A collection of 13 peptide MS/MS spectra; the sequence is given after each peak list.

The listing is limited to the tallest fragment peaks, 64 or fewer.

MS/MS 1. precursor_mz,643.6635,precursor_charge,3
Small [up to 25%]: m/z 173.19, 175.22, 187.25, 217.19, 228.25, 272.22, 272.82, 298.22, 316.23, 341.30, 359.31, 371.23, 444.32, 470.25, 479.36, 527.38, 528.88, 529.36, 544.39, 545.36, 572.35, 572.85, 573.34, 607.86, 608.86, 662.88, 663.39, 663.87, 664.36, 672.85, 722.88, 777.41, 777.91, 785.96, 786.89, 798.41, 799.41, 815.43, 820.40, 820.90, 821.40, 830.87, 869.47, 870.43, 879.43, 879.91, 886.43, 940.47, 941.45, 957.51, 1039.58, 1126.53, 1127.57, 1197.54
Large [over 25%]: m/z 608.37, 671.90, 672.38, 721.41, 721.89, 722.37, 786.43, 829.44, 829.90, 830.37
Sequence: GDVSEVQASVAAGVDNVRR
Probability correct: 99%
Peak identities:
b2: 173.19
y1: 175.22
b3: 272.22
y4²⁺: 272.82
b4: 359.31
y9²⁺: 479.36
y4-NH3: 527.38
y10²⁺: 528.88
y4: 544.39
y4+i: 545.36
y11²⁺: 572.35
y12²⁺: 607.86
y13²⁺: 671.90
y14²⁺: 721.89
y15²⁺: 785.96
b8: 786.43
y7-NH3: 798.41
y7: 815.43
y16-H2O²⁺ or y16-NH3²⁺: 820.90
y16²⁺: 829.90
y8: 886.43
y9-NH3: 940.47
y9-NH3+i: 941.45
y9: 957.51

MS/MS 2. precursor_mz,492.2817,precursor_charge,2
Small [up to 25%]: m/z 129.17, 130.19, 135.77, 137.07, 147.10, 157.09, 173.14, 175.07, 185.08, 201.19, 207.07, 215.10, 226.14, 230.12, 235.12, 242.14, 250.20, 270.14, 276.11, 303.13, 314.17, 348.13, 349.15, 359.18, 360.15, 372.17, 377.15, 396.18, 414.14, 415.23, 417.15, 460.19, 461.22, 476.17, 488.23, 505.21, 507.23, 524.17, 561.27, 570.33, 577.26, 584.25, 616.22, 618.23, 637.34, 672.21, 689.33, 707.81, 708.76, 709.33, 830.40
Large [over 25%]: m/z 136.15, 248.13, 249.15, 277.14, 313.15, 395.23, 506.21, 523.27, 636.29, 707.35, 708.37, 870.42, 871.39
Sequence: IYALQFTK
Probability correct: 99%
Peak identities:
y1-H2O: 129.17
imm(Y): 136.15
y1: 147.10
y2-H2O: 230.12
y2: 248.13
a2: 249.15
b2: 277.14
b3: 348.13
y3-H2O: 377.15
y3: 395.23
y3+i: 396.18
y4-H2O: 505.21
y4-NH3: 506.21
y4-NH3+i: 507.23
y4: 523.27
y4+i: 524.17
y5-H2O: 618.23
y5: 636.29
y5+i: 637.34
y6-H2O: 689.33
y6: 707.35
y7: 870.42

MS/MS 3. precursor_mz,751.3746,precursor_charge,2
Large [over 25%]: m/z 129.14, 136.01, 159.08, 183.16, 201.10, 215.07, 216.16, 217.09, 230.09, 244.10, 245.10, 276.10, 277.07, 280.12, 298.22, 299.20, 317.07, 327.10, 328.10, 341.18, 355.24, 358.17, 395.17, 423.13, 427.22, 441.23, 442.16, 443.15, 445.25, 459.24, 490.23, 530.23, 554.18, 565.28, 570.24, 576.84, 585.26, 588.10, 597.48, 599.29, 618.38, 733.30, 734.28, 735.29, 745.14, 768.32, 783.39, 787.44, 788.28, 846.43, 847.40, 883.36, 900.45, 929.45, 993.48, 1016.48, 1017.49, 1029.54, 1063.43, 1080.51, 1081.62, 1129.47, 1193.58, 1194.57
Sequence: FPLSFLNELM[Oxidation]M[Oxidation]K
Probability correct: 90%
Peak identities:
a2: 217.09
b2: 245.10
y2-H2O: 276.10
b3: 358.17
y3-H2O: 423.13
b4-H2O: 427.22
y3: 441.23
b4: 445.25
y4: 554.18

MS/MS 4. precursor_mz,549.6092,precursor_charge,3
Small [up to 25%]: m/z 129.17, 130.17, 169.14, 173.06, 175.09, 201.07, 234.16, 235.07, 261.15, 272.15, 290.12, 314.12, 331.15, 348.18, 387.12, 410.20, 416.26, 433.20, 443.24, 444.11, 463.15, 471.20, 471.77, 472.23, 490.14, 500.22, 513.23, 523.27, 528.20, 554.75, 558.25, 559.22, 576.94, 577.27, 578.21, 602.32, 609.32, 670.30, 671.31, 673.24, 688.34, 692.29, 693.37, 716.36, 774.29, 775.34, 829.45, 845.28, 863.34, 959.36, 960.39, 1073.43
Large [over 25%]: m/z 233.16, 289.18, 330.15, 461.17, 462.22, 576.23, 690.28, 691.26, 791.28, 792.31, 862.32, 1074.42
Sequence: IFSLLGGPATNDGDNR
Probability correct: 99%
Peak identities:
y1: 175.09
a2: 233.16
b2: 261.15
y2-NH3: 272.15
y2: 289.18
b3-H2O: 330.15
b3: 348.18
y3-NH3: 387.12
b4-H2O or y4-H2O: 443.24
y4-NH3: 444.11
y4: 461.17
y5-NH3: 559.22
y5: 576.23
y6-NH3: 673.24
b7: 688.34
y6: 690.28
y6+i: 691.26
y7-NH3: 774.29
y7: 791.28
y7+i: 792.31
y8-NH3: 845.28
y8: 862.32
y8+i: 863.34
y9: 959.36
y11: 1073.43

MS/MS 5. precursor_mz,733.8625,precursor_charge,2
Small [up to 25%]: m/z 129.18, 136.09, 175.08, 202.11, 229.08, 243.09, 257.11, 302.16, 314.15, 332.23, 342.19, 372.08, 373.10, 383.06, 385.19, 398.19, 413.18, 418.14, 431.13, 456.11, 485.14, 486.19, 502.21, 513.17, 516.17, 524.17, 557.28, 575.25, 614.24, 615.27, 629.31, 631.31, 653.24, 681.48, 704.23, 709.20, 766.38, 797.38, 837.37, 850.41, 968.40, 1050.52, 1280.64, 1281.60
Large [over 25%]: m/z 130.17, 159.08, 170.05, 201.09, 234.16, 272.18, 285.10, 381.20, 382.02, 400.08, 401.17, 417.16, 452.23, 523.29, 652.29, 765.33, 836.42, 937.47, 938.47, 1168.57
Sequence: WDDITAIEAAFSK
Probability correct: 99%
Peak identities:
y1-H2O: 129.18
y2: 234.16
b2: 302.16
y3: 381.20
b3: 417.16
b3+i: 418.14
y4: 452.23
a4: 502.21
y5: 523.29
y5+i: 524.17
b5: 631.31
y6: 652.29
y6+i: 653.24
y7: 765.33
y7+i: 766.38
b7-H2O: 797.38
y8: 836.42
y8+i: 837.37
y9: 937.47
y9+i: 938.47
y10: 1050.52
y12: 1280.64

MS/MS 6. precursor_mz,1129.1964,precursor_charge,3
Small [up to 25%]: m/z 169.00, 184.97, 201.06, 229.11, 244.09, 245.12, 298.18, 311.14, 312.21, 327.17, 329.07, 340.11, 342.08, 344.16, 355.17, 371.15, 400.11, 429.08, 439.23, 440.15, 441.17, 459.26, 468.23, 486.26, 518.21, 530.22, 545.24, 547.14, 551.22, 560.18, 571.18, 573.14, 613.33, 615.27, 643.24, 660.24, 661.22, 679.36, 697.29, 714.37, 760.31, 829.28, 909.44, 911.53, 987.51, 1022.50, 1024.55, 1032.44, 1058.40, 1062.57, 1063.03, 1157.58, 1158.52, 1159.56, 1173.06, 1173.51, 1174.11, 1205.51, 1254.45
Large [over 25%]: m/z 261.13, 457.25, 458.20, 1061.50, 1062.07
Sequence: LDSTNEDDSPM[Oxidation]VTEEDIAHIVASWTGVPVNK
Probability correct: 90%
Peak identities:
a2: 201.06
b2: 229.11
y2-NH3: 244.09
y2: 261.13
y4-H2O: 439.23
y4-NH3: 440.15
y4-NH3+i: 441.17
y4: 457.25
y4+i: 458.20
y6: 613.33
b6-NH3: 643.24
b6: 660.24
y7: 714.37
y9: 987.51
y11: 1157.58
y11+i: 1158.52

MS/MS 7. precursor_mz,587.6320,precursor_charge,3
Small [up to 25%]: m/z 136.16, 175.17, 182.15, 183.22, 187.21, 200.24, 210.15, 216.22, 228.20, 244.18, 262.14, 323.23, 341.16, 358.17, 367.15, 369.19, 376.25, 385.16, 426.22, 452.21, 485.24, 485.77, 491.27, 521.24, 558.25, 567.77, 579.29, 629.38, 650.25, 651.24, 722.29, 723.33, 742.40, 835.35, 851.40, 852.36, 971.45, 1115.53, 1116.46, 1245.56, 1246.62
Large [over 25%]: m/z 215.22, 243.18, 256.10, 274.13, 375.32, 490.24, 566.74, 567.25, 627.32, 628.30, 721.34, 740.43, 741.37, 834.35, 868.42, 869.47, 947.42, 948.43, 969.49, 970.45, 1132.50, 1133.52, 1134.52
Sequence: LEDGTIYTQLHDISR
Probability correct: 99%
Peak identities:
imm(Y): 136.16
y1: 175.17
a2: 215.22
b2: 243.18
y2: 262.14
b3: 358.17
y3: 375.32
y3+i: 376.25
y8²⁺: 485.24
y4: 490.24
y4+i: 491.27
y9²⁺: 567.25
y5: 627.32
y5+i: 628.30
y6: 740.43
y7-NH3: 851.40
y7-NH3+i: 852.36
y7: 868.42
y8: 969.49
y9-NH3: 1115.53
y9: 1132.50
y10: 1245.56

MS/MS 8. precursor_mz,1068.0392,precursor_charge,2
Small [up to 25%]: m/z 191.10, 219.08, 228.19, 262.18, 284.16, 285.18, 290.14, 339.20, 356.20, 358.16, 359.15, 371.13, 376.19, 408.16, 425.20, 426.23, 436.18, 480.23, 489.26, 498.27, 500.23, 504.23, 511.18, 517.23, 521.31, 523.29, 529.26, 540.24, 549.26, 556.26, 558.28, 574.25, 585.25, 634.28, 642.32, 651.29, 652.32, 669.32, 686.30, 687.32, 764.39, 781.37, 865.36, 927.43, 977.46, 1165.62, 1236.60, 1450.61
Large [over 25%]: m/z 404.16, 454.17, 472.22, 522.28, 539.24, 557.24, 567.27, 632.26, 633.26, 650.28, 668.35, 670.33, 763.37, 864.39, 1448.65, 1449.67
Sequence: SMANIGIPDASTITIQPYDK
Probability correct: 99%
Peak identities:
a2: 191.10
b2: 219.08
y2 or a3: 262.18
b3: 290.14
a4: 376.19
b4: 404.16
y3-NH3: 408.16
y3: 425.20
a5: 489.26
b5-NH3: 500.23
y4-H2O: 504.23
b5: 517.23
y4: 522.28
y4+i: 523.29
b6-H2O: 556.26
b6-NH3: 557.24
b6-NH3+i: 558.28
b6: 574.25
y5-H2O: 632.26
y5-NH3: 633.26
y5-NH3+i: 634.28
y5: 650.28
y5+i: 651.29
b7-NH3: 670.33
b7: 687.32
y6: 763.37
y6+i: 764.39
y14²⁺: 781.37
y7: 864.39
y7+i: 865.36
y8: 977.46
y10: 1165.62
y11: 1236.60
y13: 1448.65
y13+i: 1449.67

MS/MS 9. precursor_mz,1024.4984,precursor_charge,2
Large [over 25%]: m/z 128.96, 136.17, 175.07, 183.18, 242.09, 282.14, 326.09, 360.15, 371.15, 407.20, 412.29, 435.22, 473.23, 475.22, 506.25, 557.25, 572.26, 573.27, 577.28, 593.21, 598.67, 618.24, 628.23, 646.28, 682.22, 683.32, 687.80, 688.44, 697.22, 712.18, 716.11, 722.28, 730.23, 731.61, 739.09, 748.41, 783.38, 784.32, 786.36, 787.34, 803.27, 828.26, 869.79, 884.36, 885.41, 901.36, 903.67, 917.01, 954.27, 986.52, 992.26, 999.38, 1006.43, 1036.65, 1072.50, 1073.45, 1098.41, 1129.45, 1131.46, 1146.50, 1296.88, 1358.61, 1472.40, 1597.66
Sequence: LKETLYGDEDPSQVYYK
Probability correct: 99%
Peak identities:
y1-H2O: 128.96
imm(Y): 136.17
b2: 242.09
b3: 371.15
y3: 473.23
y4: 572.26
y5-H2O: 682.22
b6: 748.41
y7: 884.36
y7+i: 885.41
y8: 999.38

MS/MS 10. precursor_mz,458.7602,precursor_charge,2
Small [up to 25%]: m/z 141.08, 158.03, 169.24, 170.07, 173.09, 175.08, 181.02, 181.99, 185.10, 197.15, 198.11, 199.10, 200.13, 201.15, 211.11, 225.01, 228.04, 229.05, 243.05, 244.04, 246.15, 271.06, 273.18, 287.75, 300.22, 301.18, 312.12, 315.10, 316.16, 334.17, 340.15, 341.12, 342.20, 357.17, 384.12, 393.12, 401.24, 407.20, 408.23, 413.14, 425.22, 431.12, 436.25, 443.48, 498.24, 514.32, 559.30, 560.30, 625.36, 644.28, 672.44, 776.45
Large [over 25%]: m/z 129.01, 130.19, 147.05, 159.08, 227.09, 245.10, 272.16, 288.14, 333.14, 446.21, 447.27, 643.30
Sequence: EDLILWK
Probability correct: 99%
Peak identities:
y1: 147.05
imm(W): 159.08
b2-H2O: 227.09
b2: 245.10
y2-H2O: 315.10
y2-NH3: 316.16
y2: 333.14
b3-H2O: 340.15
y3: 446.21
y4: 559.30
y5: 672.44

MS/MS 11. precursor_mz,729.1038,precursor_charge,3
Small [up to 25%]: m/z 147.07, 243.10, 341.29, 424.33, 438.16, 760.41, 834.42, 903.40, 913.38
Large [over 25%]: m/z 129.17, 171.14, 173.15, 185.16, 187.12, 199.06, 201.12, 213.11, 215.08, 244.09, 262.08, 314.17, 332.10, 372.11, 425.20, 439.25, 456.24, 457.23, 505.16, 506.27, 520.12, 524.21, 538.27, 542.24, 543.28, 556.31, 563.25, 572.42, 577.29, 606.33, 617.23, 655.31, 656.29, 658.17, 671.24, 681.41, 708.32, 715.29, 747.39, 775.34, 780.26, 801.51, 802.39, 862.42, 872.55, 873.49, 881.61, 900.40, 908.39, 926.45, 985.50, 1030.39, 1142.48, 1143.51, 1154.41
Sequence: LVLVALLSGGHVLLEDVPGVGK
Probability correct: 90%
Peak identities:
y1-H2O: 129.17
y1: 147.07
a2: 185.16
b2: 213.11
b4: 425.20
y5-H2O: 439.25
y6-H2O: 538.27
y6: 556.31
y11²⁺: 563.25
y7: 671.24
y9: 913.38

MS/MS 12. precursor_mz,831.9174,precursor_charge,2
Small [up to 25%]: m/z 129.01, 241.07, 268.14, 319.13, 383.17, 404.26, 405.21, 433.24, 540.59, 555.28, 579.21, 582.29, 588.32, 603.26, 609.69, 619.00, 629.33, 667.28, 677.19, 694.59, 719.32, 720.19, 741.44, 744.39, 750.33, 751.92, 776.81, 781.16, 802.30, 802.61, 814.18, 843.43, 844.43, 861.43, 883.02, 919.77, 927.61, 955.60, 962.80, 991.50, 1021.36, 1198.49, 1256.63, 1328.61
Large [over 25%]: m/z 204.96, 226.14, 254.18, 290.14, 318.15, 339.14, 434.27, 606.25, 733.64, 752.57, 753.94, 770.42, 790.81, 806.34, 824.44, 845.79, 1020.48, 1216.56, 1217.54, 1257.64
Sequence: M[Oxidation]GIEPVTISGGELESK
Probability correct: 90%
Peak identities:
y1-H2O: 129.01
b2: 204.96
a3: 290.14
b3: 318.15
y5-NH3: 588.32
y7: 719.32
b7: 744.39
y8: 806.34
y10: 1020.48
y10+i: 1021.36
y12: 1216.56
y12+i: 1217.54
y13-NH3: 1328.61

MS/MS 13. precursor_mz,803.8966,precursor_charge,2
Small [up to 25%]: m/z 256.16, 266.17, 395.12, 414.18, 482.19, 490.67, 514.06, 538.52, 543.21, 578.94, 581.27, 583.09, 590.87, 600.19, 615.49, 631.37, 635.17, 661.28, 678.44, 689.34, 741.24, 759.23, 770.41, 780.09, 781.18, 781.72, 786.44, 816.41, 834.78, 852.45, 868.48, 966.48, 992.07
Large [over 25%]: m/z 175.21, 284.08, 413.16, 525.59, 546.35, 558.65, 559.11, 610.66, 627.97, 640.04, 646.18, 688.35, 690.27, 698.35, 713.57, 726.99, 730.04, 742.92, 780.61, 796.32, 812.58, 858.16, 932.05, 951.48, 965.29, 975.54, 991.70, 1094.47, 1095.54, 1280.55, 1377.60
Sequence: TKPWENYPLTSDR
Probability correct: 90%
Peak identities:
y1: 175.21
y6: 688.35
y8: 965.29
y8+i: 966.48
y9: 1094.47
y9+i: 1095.54
y10: 1280.55
y11: 1377.60

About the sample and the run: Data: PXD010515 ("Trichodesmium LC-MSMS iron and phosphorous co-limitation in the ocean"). In terms of species, the sample is from Trichodesmium erythraeum IMS101. Recorded for this sample: strain: IMS101. Proteolysis: trypsin. These spectra were measured on Orbitrap Fusion. Fragment m/z values are accurate only to about 0.5.